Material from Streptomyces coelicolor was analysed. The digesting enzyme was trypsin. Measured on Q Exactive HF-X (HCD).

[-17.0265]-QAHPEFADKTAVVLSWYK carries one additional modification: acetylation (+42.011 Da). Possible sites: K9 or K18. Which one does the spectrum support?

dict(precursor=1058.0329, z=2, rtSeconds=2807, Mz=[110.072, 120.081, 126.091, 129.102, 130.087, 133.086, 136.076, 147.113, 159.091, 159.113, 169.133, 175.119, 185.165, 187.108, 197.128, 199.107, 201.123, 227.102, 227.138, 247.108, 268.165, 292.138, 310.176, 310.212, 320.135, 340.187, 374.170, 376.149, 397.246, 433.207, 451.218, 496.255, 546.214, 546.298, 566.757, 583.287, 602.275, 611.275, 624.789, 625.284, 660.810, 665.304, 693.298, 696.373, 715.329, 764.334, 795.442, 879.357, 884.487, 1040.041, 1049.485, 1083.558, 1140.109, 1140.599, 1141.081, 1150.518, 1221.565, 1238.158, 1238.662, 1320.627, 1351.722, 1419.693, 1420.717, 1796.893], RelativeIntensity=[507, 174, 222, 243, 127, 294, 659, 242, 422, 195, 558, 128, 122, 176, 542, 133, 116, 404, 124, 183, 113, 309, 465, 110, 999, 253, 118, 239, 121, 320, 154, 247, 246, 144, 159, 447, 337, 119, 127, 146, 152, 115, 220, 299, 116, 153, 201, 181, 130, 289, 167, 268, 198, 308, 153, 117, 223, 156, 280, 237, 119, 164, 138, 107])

Putting the modification on K9 matches y2 at 310.176, y4 at 583.287 and y5 at 696.373; putting it on K18 does not. Modified at K9: [-17.0265]-QAHPEFADK[+42.0106]TAVVLSWYK.

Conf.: almost certain, 99%
Marked peaks:
110.072	Imm-H
120.081	Imm-F
126.091	Imm-K(ac)-NH3
129.102	y1-H2O
130.087	y1-NH3
136.076	Imm-Y
147.113	y1
159.091	Imm-W
199.107	int. PE-CO
201.123	int. LS
227.102	int. PE
292.138	a3
310.176	y2
320.135	b3
374.170	int. PEF
496.255	y3
566.757	b10-H2O++
583.287	y4
602.275	b11-H2O++
611.275	b11++
660.810	b12++
665.304	a6
693.298	b6
696.373	y5
764.334	b7
795.442	y6
879.357	b8
1150.518	b10
1221.565	b11
1320.627	b12
1351.722	y11
1419.693	b13